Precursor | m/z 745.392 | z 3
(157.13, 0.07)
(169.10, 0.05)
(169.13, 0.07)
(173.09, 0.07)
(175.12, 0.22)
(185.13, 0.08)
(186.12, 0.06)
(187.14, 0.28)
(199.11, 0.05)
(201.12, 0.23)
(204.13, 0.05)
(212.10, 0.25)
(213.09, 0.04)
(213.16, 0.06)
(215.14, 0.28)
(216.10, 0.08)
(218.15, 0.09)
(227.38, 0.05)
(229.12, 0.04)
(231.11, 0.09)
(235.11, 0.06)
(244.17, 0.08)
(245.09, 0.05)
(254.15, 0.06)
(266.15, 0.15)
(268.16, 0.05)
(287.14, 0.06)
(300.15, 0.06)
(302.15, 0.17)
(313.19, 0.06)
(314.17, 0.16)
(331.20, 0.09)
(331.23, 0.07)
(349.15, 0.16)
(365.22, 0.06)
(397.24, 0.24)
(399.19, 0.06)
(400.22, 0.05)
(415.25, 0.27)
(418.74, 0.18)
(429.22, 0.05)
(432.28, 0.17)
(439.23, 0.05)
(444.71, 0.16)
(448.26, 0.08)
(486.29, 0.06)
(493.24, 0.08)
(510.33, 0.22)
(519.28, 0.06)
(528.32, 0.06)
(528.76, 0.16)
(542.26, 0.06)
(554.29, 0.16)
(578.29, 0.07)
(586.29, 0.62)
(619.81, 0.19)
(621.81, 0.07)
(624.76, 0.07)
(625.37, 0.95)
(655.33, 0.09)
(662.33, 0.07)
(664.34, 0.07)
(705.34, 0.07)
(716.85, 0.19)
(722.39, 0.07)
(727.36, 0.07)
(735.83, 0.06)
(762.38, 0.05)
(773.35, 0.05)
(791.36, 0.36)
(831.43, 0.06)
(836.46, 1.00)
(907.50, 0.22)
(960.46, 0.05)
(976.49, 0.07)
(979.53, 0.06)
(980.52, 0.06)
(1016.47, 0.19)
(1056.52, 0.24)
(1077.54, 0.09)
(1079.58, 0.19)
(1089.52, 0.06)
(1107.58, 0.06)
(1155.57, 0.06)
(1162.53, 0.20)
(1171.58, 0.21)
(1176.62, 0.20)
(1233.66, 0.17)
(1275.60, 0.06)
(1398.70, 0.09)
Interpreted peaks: 218.15 (y2+ +AK), 528.32 (y6+), 625.37 (y7+ +P), 313.19 (y7++), 836.46 (y9+ +PN), 418.74 (y9++), 907.50 (y10+ +A), 1079.58 (y12+ +TA), 722.39 (y16++), 662.33 (b7+), 791.36 (b8+ +E), 444.71 (b9++ +P), 493.24 (b10++ +P), 1056.52 (b11+ +A), 528.76 (b11++), 1155.57 (b12+ +V), 578.29 (b12++), 664.34 (b14++ +TA), 1398.70 (b15+ +A), 201.12 (y2-NH3+), 773.35 (b8-H2O+), 619.81 (b13-H2O++), 655.33 (b14-H2O++), 212.10 (int(PGG)), 266.15 (int(PPA)), 268.16 (int(PAV)), 300.15 (int(TPT)), 365.22 (int(PPAV)), 399.19 (int(PTAE))
Likeliest peptide: GPHTPTAEPPAVTAAPNPPGGVAK [very likely, 90%]
Mods: none
Explained intensity: 44%
Backbone bonds with an ion: 11 of 23
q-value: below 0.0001
Source protein: diguanylate cyclase (MXAN_2997, Q1D817)
Measured neutral mass: 2233.154 Da

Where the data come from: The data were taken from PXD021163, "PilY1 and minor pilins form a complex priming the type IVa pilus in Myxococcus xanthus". Derived from Myxococcus xanthus DK 1622. Sample conditions: strain: DK1622 derivative. Protease: trypsin. Instrument | Q Exactive.